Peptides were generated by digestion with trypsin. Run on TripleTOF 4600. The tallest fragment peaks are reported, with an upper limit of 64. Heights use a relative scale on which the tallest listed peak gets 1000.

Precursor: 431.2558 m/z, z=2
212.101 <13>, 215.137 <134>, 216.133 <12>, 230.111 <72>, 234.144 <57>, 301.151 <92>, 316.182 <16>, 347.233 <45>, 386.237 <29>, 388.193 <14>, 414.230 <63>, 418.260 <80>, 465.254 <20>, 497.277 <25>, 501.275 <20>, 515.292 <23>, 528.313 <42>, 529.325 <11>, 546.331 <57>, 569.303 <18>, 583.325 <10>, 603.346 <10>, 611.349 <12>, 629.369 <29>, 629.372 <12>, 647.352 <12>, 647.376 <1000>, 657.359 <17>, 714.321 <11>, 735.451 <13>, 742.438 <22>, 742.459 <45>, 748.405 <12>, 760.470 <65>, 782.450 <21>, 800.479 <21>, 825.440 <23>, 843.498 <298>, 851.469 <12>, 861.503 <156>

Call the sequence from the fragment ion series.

Charge 2+ and m/z 431.2558 put the neutral mass of the precursor at 860.497 Da.

y ions: C-terminus first, starting mass water plus a proton (19.018):
y2 234.144: +215.126 = a gap (could be K + S, in either order)
y3 347.233: +113.089 = L/I
y4 418.260: +71.027 = A
y5 546.331: +128.071 = Q
y6 647.376: +101.045 = T
y7 760.470: +113.094 = L/I
Last y -> MH+ (whole peptide): 101.03 = T

b-ion ladder, read starting at the N-terminus, from a single proton (1.007):
b2 215.137: +214.130 = a gap (could be L/I + T, in either order)
b3 316.182: +101.045 = T
b5 515.292: +199.110 = a gap (could be A + Q, in either order)
Subtract the last b ion from the whole peptide (MH+, less water): 328.20 = a gap that this step does not resolve

Result: TLTQAL<215.126>, incomplete where a mass is shown. Mass does not tell L from I, so L stands for either.

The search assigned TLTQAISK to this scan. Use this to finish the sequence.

- SK: calculated 215.127, observed 215.126
The whole peptide comes to 860.497 Da, against 860.497 measured.

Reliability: firm
Labelled peaks: 234.14: y2 | 347.23: y3 | 418.26: y4 | 546.33: y5 | 647.38: y6 | 760.47: y7 | 215.14: b2 | 316.18: b3 | 515.29: b5 | 216.13: y2-H2O | 528.31: y5-H2O | 629.37: y6-H2O | 742.44: y7-H2O | 497.28: b5-H2O | 611.35: b6-NH3 | 861.50: prec | 301.15: int TQA